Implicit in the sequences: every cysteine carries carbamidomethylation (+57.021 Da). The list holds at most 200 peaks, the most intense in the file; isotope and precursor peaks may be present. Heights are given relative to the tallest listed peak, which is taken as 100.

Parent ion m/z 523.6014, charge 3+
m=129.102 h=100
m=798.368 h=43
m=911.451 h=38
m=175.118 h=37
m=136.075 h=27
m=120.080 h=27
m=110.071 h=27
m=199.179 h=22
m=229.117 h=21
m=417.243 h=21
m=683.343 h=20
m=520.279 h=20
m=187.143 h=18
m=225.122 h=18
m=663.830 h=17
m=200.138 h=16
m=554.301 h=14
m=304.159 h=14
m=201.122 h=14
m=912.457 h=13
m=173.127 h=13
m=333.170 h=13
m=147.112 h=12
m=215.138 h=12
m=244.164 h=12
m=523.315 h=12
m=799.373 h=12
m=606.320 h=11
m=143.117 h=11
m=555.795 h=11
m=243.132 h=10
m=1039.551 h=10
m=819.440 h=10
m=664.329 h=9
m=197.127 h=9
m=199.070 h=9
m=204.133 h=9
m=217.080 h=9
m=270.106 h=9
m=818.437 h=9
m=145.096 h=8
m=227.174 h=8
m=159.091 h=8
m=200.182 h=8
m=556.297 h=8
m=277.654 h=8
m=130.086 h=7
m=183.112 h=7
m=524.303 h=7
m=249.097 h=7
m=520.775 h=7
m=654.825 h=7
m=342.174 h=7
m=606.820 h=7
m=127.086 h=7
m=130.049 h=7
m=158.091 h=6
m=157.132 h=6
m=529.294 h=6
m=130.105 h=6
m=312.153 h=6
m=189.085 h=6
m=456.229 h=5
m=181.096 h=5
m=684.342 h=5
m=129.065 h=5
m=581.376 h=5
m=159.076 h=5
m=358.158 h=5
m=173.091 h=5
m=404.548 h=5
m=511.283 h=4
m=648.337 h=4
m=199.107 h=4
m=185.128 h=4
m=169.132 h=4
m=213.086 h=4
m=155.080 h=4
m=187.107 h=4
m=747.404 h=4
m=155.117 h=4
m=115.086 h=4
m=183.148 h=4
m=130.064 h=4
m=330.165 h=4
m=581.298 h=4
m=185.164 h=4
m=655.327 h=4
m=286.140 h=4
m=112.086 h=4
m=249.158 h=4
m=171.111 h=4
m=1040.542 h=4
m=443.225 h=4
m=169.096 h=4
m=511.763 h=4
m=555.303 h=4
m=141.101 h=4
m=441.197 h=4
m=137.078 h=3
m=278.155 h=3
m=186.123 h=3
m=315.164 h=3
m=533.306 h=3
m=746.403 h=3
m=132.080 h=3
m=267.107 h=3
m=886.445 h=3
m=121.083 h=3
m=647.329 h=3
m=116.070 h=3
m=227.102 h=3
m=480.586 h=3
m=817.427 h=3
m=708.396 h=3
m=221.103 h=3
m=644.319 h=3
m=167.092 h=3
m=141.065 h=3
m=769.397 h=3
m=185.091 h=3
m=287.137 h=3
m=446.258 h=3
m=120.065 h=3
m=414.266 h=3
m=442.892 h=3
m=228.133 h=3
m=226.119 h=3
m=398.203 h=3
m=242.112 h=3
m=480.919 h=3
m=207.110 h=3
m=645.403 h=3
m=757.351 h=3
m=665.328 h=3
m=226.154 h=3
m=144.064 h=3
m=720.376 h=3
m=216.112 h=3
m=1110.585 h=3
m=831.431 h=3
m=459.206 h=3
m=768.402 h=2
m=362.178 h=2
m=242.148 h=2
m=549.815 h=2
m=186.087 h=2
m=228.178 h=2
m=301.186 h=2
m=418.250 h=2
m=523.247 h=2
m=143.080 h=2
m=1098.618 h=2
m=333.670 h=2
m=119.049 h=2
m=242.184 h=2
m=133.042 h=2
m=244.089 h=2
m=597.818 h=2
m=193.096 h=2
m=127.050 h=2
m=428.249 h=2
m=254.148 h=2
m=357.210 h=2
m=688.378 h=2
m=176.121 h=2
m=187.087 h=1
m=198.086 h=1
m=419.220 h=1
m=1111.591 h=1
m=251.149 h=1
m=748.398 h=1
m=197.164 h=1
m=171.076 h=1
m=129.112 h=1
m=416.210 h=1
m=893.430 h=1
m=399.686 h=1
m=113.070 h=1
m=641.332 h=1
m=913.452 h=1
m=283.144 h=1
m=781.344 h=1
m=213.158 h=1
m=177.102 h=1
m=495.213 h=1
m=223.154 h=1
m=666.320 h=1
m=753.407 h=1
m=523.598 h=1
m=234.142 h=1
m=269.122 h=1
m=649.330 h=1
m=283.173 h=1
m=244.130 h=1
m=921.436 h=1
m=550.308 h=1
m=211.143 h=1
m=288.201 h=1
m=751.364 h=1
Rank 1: [Acetyl]-SLDTAKIDEHIER
Assignment confidence: 99%
Other contenders: none found
Monoisotopic mass: 1567.7842 Da
Precursor error: -1.2 ppm
Share of listed intensity explained: 49%
Bond coverage: 12 of 12
Species: Phaeodactylum tricornutum
Interpreted peaks: 175.118: y1; 304.159: y2; 417.243: y3; 554.301: y4; 277.654: y4++; 683.343: y5; 342.174: y5++; 798.368: y6; 399.686: y6++; 911.451: y7; 456.229: y7++; 1039.551: y8; 520.279: y8++; 1110.585: y9; 555.795: y9++; 606.320: y10++; 404.548: y10+++; 663.830: y11++; 442.892: y11+++; 720.376: y12++; 480.586: y12+++; 130.049: b1; 243.132: b2; 358.158: b3; 459.206: b4; 886.445: b8; 158.091: y1-NH3; 666.320: y5-NH3; 333.170: y5-H2O++; 781.344: y6-NH3; 511.763: y8-NH3++; 654.825: y11-H2O++; 225.122: b2-H2O; 441.197: b4-H2O; 753.407: b7-H2O; 215.138: a2; 330.165: a3; 523.598: precursor+++; 145.096: internal TA-CO; 155.080: internal TA-H2O; 173.091: internal TA; 189.085: internal DT-CO; 199.070: internal DT-H2O; 200.138: internal AK; 201.122: internal LD-CO; 217.080: internal DT; 223.154: internal HI-CO; 229.117: internal LD; 242.184: internal KI; 249.097: internal EH-H2O; 251.149: internal HI; 267.107: internal EH; 283.173: internal TAK-H2O; 301.186: internal TAK; 357.210: internal KID; 414.266: internal TAKI; 416.210: internal DTAK; 428.249: internal AKID; 495.213: internal IDEH; 110.071: imm H; 112.086: imm R-NH3; 129.112: imm R; 176.121: y1 13C; 278.155: y4++ 13C; 333.670: y5-H2O++ 13C; 418.250: y3 13C; 443.225: y11+++ 13C; 480.919: y12+++ 13C; 555.303: y4 13C; 556.297: y9++ 13C; 606.820: y10++ 13C; 655.327: y11-H2O++ 13C; 664.329: y11++ 13C; 684.342: y5 13C; 799.373: y6 13C; 912.457: y7 13C; 913.452: y7 13C2; 1111.591: y9 13C

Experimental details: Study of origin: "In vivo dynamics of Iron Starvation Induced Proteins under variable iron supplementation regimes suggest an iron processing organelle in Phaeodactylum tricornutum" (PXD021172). The sample was obtained from Phaeodactylum tricornutum. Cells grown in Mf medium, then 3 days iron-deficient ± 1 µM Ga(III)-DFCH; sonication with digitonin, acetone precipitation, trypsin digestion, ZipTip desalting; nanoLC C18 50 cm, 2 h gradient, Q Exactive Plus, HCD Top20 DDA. Recorded for this sample: material: cells. The proteins had been digested by trypsin. These spectra were measured on Q Exactive Plus.